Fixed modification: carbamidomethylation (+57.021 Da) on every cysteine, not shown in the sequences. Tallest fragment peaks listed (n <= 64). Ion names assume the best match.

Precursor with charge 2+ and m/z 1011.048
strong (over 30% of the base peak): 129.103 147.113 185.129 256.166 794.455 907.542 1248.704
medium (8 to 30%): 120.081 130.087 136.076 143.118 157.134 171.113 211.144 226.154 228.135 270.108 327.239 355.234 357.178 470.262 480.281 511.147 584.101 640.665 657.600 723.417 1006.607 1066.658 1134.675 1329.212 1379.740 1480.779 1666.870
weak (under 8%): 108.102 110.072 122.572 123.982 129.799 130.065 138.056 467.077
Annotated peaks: y1-H2O (129.103); y1-NH3 (130.087); imm Y (136.076); int. AV-CO (143.118); y1 (147.113); a2 (157.134); int. AV (171.113); b2 (185.129); int. QV (228.135); b3 (256.166); a4 (327.239); b4 (355.234); int. AAVD (357.178); b5 (470.262); y4 (480.281); y6 (723.417); y7 (794.455); y8 (907.542); y9 (1006.607); y10 (1134.675); y11 (1248.704); y12 (1379.740); y13 (1480.779); y15 (1666.870)
Best candidate: LAAVDATMNQVLASRYGIK
How sure: 99%
PTMs: none; Molecular formula: C88H149N25O27S; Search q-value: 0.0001; Protein: Protein disulfide-isomerase A6 (Pdia6, Q3TML0); Location: 222-240; Organism: Mus musculus; Stretches of unproven order: L1-A2, S14-R15, Y16-I18

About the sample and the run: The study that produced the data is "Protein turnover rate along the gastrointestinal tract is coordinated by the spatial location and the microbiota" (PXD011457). The sample was taken from Mus musculus. Sample details: fraction: SAX fraction pH 3. Proteins were digested with trypsin. The peptide ions were fragmented by HCD.